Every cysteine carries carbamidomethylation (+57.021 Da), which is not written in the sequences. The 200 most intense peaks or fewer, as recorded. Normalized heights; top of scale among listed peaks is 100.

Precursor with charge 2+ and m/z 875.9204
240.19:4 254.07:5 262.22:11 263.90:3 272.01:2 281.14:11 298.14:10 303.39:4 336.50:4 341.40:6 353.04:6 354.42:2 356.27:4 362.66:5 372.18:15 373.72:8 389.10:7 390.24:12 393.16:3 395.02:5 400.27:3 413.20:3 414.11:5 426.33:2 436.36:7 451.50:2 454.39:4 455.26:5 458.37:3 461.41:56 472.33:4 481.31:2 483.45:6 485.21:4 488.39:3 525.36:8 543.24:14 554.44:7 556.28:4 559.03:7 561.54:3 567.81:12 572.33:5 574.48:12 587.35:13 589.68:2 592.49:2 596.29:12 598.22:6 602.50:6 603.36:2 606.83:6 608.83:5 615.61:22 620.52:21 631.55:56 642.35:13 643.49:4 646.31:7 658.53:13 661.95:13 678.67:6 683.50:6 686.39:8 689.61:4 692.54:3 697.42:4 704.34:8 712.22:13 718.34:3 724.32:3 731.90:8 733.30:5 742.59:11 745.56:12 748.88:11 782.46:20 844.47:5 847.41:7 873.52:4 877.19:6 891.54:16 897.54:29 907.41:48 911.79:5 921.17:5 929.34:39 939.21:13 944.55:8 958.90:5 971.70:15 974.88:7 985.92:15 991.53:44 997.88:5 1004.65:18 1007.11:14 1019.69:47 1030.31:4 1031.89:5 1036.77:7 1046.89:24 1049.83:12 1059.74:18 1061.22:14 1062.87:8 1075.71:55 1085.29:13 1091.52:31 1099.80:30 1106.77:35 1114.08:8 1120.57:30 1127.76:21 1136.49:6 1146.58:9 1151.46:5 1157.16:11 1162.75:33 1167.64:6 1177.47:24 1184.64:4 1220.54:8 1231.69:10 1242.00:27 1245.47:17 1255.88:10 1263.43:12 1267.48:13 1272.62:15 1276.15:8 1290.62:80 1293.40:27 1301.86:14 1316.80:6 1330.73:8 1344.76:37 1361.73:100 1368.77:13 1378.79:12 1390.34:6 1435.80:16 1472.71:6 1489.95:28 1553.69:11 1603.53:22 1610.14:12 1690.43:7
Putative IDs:
* DSLAAM[+15.9949]AALMEGLAQDK [probable]
Formula: C72H123N19O27S2; Calculated mass: 1749.8277 Da; Share of listed intensity explained: 34%; Protein match: Ciliary rootlet coiled-coil protein 2 (CROCC2, H7BZ55); Residues: 621-637; Measured neutral mass: 1749.826 Da; Residues whose order the peaks leave open: D1-L3, D16-K17
Peak annotations:
262.22	y2
298.14	b3-H2O
372.18	y3-H2O
390.24	y3
458.37	b5
461.41	y4
574.48	y5
587.35	b6-H2O
631.55	y6
658.53	b7-H2O
873.52	y8-H2O
891.54	y8
991.53	b10
1004.65	y9
1075.71	y10
1120.57	b11
1146.58	y11
1177.47	b12
1272.62	b13-H2O
1290.62	b13
1361.73	b14
1435.80	y14
1472.71	b15-NH3
1489.95	b15

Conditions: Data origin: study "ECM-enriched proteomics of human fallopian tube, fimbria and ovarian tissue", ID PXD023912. Origin (species): Homo sapiens. Sample details: material: fallopian tube (proximal); clinical group: healthy; extract: ECM-enriched fraction. enzyme=trypsin. MS instrument: Q Exactive. Fragment tolerance: 0.5 m/z.